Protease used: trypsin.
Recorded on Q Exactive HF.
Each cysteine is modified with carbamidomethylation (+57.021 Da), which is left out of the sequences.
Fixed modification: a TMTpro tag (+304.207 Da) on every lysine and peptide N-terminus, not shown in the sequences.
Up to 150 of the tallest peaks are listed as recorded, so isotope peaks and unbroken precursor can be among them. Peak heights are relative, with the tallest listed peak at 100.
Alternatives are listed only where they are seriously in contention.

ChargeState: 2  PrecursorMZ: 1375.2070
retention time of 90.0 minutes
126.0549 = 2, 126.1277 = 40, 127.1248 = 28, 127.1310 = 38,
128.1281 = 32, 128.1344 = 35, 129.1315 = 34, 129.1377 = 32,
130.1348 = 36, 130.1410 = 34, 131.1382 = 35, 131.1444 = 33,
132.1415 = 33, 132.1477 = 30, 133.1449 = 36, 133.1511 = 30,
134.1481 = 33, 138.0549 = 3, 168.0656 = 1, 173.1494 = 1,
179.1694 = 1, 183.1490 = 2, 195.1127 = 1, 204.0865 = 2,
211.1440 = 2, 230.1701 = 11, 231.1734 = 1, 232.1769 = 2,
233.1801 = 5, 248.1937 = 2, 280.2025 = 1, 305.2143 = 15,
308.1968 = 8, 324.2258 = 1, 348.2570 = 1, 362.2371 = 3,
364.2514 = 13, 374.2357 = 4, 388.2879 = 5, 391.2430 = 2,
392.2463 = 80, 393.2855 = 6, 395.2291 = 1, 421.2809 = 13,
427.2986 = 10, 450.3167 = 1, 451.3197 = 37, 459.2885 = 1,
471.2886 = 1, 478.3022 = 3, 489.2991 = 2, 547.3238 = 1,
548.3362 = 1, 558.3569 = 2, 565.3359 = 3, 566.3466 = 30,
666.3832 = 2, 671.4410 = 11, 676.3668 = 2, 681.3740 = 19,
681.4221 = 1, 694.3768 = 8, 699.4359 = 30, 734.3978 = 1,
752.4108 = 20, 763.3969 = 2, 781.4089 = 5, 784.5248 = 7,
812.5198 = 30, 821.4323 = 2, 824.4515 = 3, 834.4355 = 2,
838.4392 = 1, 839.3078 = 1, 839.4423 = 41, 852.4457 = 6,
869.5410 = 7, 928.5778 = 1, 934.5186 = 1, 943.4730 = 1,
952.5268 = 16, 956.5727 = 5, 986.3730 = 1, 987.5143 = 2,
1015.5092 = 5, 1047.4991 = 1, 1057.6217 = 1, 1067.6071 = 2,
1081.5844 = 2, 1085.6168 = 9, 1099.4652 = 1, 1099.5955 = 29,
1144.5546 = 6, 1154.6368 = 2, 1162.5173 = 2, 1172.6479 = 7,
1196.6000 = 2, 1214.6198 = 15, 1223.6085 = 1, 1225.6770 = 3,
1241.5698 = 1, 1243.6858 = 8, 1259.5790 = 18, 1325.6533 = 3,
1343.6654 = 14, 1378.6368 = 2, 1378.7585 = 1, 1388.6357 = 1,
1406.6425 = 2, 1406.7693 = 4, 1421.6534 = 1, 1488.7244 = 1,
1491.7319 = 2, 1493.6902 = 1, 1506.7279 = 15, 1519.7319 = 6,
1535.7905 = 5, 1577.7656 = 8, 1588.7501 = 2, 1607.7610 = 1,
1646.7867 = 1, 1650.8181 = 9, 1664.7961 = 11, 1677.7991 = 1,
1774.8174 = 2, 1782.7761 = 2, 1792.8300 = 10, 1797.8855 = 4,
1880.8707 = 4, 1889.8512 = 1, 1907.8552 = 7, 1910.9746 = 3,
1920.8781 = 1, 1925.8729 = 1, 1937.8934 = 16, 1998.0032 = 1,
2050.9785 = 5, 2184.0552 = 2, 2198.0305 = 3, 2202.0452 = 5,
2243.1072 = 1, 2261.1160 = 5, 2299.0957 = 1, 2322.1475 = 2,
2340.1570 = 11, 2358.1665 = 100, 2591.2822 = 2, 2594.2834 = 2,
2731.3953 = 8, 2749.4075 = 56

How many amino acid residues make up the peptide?
20 residues in total.

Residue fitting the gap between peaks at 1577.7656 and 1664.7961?
Between the peaks lies a gap of 87.0305, matching serine (S), for which the residue mass is 87.0320.

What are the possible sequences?
SPPLIGSESAYEDFLSADDK
How sure: 0.99

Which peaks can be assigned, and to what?
451.3197 = y1; 566.3466 = y2; 681.3740 = y3; 752.4108 = y4; 839.4423 = y5; 952.5268 = y6; 1099.5955 = y7; 1214.6198 = y8; 1343.6654 = y9; 1506.7279 = y10; 1577.7656 = y11; 1664.7961 = y12; 1880.8707 = y14; 1937.8934 = y15; 2050.9785 = y16; 2261.1160 = y18; 2358.1665 = y19; 392.2463 = b1; 489.2991 = b2; 699.4359 = b4; 812.5198 = b5; 869.5410 = b6; 956.5727 = b7; 1085.6168 = b8; 1172.6479 = b9; 1243.6858 = b10; 1535.7905 = b12; 1650.8181 = b13; 1797.8855 = b14; 1910.9746 = b15; 1998.0032 = b16; 2184.0552 = b18; 2299.0957 = b19; 548.3362 = y2-H2O; 734.3978 = y4-H2O; 821.4323 = y5-H2O; 934.5186 = y6-H2O; 1081.5844 = y7-H2O; 1325.6533 = y9-H2O; 1488.7244 = y10-H2O; 1646.7867 = y12-H2O; 1920.8781 = y15-NH3; 2243.1072 = y18-H2O; 2340.1570 = y19-H2O; 471.2886 = b2-H2O; 681.4221 = b4-H2O; 1067.6071 = b8-H2O; 1154.6368 = b9-H2O; 1225.6770 = b10-H2O; 364.2514 = a1; 558.3569 = a3; 671.4410 = a4; 784.5248 = a5; 928.5778 = a7; 1057.6217 = a8; 2749.4075 = parent; 183.1490 = int. PL-CO; 195.1127 = int. PP; 211.1440 = int. PL; 308.1968 = int. PPL; 324.2258 = int. PLI; 421.2809 = int. PPLI; 478.3022 = int. PPLIG; 565.3359 = int. PPLIGS; 305.2143 = intact tag; 126.1277 = reporter; 127.1248 = reporter; 127.1310 = reporter; 128.1281 = reporter; 128.1344 = reporter; 129.1315 = reporter; 129.1377 = reporter; 130.1348 = reporter; 130.1410 = reporter; 131.1382 = reporter; 131.1444 = reporter; 132.1415 = reporter; 132.1477 = reporter; 133.1449 = reporter; 133.1511 = reporter; 134.1481 = reporter

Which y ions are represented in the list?
y1, y2, y3, y4, y5, y6, y7, y8, y9, y10, y11, y12, y14, y15, y16, y18 and y19.